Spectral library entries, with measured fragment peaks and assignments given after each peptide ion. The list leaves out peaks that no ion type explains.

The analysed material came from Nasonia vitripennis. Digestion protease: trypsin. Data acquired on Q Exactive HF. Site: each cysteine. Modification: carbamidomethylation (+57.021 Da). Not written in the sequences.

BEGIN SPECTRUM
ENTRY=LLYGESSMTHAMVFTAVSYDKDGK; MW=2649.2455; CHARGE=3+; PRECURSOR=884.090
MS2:
199.1802|100 = a2
204.1340|24 = y2
221.0917|10 = YG internal
227.1752|52 = b2
244.1291|12 = DK internal
319.1619|9 = y3
350.1358|9 = YGE internal
447.2560|20 = b4
562.2852|11 = y5
725.3470|20 = y6
808.7006|9 = y22+++
812.3744|57 = y7
911.4468|27 = y8
982.4834|26 = y9
994.4741|12 = y18++
1029.4630|10 = y19-NH3++
1037.9801|25 = y19++
1083.5270|29 = y10
1102.5143|11 = b20++
1131.0195|47 = y21++
1204.0516|15 = y22-NH3++
1212.5526|81 = y22++
1230.5979|34 = y11
1321.5989|7 = b12
1329.6711|16 = y12
1420.6827|9 = b13
1460.7056|18 = y13
1531.7449|15 = y14
1668.8055|9 = b15
END SPECTRUM
Assignment confidence: confident

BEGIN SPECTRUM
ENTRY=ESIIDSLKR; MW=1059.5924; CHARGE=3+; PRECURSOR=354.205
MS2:
84.0448|7 = imm. E-H2O
84.0812|9 = imm. K-NH3
86.0968|100 = imm. L/I
102.0550|4 = a1
173.1284|13 = SI-CO internal
175.1184|8 = y1
183.1124|2 = SI-H2O internal
199.0710|4 = b2-H2O
199.1801|11 = II-CO internal
201.1230|8 = SI internal
227.1750|2 = II internal
229.1182|4 = ID internal
252.1683|10 = y4++
300.6757|3 = y5-H2O++
301.1705|4 = y5-NH3++
303.2162|4 = y2
309.6812|26 = y5++
357.2194|4 = y6-H2O++
366.2232|35 = y6++
416.2972|4 = y3
422.7658|4 = y7++
503.3282|15 = y4
618.3559|24 = y5
731.4410|6 = y6
END SPECTRUM
Assignment confidence: confident

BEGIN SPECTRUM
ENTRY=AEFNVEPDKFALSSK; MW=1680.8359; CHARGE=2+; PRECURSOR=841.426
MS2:
120.0808|27 = imm. F
129.1023|9 = y1-H2O
130.0858|7 = y1-NH3
147.1123|11 = y1
173.0922|15 = a2
186.1235|6 = NV-CO internal
201.0866|33 = b2
214.1176|9 = NV internal
216.1348|2 = y2-H2O
234.1218|3 = FN-CO internal
234.1445|16 = y2
262.1174|33 = FN internal
321.1764|29 = y3
341.1813|6 = PDK internal
343.1609|5 = NVE internal
348.1551|15 = b3
361.1862|11 = FNV internal
373.1494|3 = EFN-H2O internal
391.1591|5 = EFN internal
434.2009|2 = a4
434.2606|10 = y4
462.1955|22 = b4
490.2294|6 = EFNV internal
496.7722|3 = y9++
505.2992|12 = y5
533.2714|10 = a5
544.2399|10 = b5-NH3
552.2871|6 = y10-H2O++
559.2894|3 = PDKFA internal
561.2678|20 = b5
652.3674|11 = y6
667.8535|10 = y12++
672.3749|17 = PDKFAL internal
673.2734|3 = b6-NH3
690.3080|7 = b6
732.8748|3 = y13-NH3++
741.3848|34 = y13++
780.4604|12 = y7
805.9008|3 = y14++
832.4127|7 = precursor-H2O++
832.9147|8 = precursor-NH3++
895.4906|3 = y8
974.5272|7 = y9-H2O
992.5390|100 = y9
1103.5698|21 = y10-H2O
1121.5807|54 = y10
1220.6461|20 = y11
1248.6049|6 = b11
1317.6516|3 = y12-NH3
1334.6982|14 = y12
1361.6858|3 = b12
1481.7539|5 = y13
END SPECTRUM
Assignment confidence: confident

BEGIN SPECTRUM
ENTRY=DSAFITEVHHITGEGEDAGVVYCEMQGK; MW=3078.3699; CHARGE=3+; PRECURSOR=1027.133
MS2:
228.1349|17 = AGV internal
256.0924|67 = b3-H2O
274.1027|60 = b3
315.1646|12 = y3-NH3
332.1934|17 = y3
393.1763|21 = a4
421.1711|61 = b4
463.2320|20 = y4
534.2565|13 = b5
592.2740|19 = y5
752.3049|39 = y6
769.3594|10 = b14++
862.3955|16 = b16++
915.3687|100 = y7
919.9137|30 = b17++
955.4343|17 = b18++
955.9344|23 = b18++ isotope
974.9338|8 = b19-H2O++
983.9424|43 = b19++
984.4450|56 = b19++ isotope
1000.4695|10 = b9
1014.4362|97 = y8
1033.4810|24 = b20++
1040.4543|9 = y19++
1082.9978|8 = b21++
1108.9845|10 = y20++
1113.5045|20 = y9
1137.5312|13 = b10
1170.5283|62 = y10
1223.0391|10 = y22++
1241.5657|36 = y11
1250.6232|18 = b11
1265.0499|9 = y23-NH3++
1273.5723|49 = y23++
1321.5963|9 = y24-NH3++
1330.0953|22 = y24++
1356.5931|26 = y12
1403.6398|13 = y25++
1542.6672|21 = y14
1728.7334|12 = y16
1829.7910|17 = y17
END SPECTRUM
Assignment confidence: confident